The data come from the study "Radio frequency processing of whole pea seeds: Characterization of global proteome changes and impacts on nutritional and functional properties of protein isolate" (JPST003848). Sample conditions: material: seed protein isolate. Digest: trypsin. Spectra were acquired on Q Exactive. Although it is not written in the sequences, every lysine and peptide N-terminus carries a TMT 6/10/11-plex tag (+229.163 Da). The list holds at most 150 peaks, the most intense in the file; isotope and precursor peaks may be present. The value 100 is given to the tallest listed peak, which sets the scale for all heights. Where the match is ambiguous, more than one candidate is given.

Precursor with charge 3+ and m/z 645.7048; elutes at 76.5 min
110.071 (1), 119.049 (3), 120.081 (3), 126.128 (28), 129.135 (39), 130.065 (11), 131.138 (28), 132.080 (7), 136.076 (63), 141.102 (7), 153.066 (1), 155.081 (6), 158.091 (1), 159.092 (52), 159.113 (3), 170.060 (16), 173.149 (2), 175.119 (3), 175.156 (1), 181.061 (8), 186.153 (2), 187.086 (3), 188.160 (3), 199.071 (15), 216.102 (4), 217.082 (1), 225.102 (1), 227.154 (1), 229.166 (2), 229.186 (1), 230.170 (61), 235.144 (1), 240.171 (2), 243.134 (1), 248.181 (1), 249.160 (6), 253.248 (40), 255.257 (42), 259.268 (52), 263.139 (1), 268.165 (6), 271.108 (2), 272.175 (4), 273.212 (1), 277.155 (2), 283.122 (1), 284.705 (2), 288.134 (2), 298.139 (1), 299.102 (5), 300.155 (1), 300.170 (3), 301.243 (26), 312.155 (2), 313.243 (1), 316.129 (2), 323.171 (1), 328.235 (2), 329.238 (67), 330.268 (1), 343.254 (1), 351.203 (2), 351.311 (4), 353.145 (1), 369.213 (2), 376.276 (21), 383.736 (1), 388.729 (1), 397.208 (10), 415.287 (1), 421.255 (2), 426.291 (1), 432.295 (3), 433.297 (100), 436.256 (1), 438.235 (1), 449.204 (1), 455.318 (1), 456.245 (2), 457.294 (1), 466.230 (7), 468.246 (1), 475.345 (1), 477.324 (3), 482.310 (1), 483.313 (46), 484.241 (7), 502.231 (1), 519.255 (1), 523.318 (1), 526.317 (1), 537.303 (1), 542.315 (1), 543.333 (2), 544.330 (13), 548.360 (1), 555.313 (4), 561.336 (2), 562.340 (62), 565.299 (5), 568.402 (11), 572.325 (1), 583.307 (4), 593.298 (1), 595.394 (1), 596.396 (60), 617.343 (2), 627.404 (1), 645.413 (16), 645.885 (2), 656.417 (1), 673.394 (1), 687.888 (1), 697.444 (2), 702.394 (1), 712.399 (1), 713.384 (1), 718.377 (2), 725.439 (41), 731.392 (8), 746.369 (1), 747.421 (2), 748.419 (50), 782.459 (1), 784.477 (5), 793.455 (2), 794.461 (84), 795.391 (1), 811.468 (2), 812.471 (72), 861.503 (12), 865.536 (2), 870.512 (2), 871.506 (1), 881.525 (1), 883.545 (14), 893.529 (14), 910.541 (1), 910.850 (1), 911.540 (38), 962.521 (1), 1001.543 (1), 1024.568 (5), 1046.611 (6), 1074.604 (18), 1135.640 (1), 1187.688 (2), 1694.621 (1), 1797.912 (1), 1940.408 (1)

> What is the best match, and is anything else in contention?
VPGIESVYLWEGK
Est. probability: 99%

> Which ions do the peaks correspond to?
y2 433.297; b6-H2O 794.461; b6 812.471; b1 329.238; imm. Y 136.076; y3 562.340; whole tag 230.170; b4 596.396; imm. W 159.092; y4 748.419; b3 483.313; b5 725.439; reporter ion 129.135; b7 911.540; reporter ion 126.128; reporter ion 131.138; a1 301.243; y1 376.276; b8 1074.604; int. ES-H2O 199.071; a7 883.545; b7-H2O 893.529; y3-H2O 544.330; y5 861.503; a4 568.402; int. PGIE 397.208; y4-NH3 731.392; int. PGIES 484.241; int. YL-CO 249.160; int. PGI 268.165; int. PG 155.081; a8 1046.611; a6 784.477; y6 1024.568; int. LW-CO 272.175; int. PGIESV 583.307; int. LW 300.170; int. YL 277.155; a5 697.444; b9 1187.688; int. WE 316.129; int. WE-CO 288.134; int. VY-CO 235.144; b2 426.291; int. VY 263.139; int. IE 243.134; int. ES 217.082; int. GIE 300.155; y2-H2O 415.287; a3 455.318
Probably co-isolated: VVDIVDVFR (2+), giving y1 175.119; y3 421.255; b3 543.333; b4 656.417; b6 870.512